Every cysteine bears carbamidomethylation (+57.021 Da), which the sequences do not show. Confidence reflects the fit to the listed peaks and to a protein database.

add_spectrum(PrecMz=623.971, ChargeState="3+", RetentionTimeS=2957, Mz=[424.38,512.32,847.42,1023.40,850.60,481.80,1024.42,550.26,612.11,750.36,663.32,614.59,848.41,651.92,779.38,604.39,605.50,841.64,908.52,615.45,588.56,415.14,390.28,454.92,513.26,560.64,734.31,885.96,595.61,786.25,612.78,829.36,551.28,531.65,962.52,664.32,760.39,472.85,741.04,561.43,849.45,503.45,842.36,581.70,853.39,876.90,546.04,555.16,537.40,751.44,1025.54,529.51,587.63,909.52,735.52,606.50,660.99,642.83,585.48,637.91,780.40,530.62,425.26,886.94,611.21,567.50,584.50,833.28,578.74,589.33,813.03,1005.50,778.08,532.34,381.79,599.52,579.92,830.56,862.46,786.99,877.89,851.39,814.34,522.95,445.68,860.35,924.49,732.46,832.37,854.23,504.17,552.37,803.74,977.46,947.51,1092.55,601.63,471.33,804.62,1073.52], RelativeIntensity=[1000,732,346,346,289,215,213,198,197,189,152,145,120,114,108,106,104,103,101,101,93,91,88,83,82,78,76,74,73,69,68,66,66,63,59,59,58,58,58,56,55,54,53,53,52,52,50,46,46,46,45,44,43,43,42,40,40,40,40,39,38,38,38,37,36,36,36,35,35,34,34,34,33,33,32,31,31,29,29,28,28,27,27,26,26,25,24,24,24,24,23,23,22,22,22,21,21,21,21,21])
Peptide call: VAQTHLEEDPSICGSVK (99%)
Molecular formula: C78H128N22O29S | Calculated monoisotopic mass: 1868.8938 Da | Bond coverage: 7 of 16 | Neutral mass: 1868.891 Da | Order not fixed by the main ion series: V1-A2, Q3-E7, C13-K17
Fragment ions:
y5: 550.26
y6: 663.32
y7: 750.36
y8: 847.42
y8++: 424.38
y9: 962.52
y9++: 481.80
y15++: 850.60
b7: 779.38
b8: 908.52
b8++: 454.92
b9: 1023.40
b9++: 512.32
b11++: 604.39
b12-H2O++: 651.92
y4 or b7++: 390.28
y5 isotope: 551.28
y6 isotope: 664.32
b7 isotope: 780.40
y8 isotope: 848.41
b8 isotope: 909.52
b9 isotope: 1024.42

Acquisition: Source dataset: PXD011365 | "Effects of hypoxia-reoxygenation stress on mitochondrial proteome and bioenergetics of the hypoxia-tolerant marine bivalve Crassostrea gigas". Source organism: Magallana gigas. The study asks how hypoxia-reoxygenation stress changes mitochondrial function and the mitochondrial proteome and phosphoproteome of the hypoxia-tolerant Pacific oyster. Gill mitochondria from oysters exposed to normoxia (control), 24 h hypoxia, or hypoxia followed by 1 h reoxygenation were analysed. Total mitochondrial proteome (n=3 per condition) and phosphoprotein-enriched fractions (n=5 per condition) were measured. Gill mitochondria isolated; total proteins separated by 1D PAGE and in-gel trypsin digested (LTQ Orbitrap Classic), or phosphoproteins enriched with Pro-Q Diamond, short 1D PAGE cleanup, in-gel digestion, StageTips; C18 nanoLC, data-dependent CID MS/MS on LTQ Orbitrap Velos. Digestion enzyme: trypsin. Tandem mass spectra were obtained by CID. Fragment masses are of low resolution, good to about 0.5 m/z.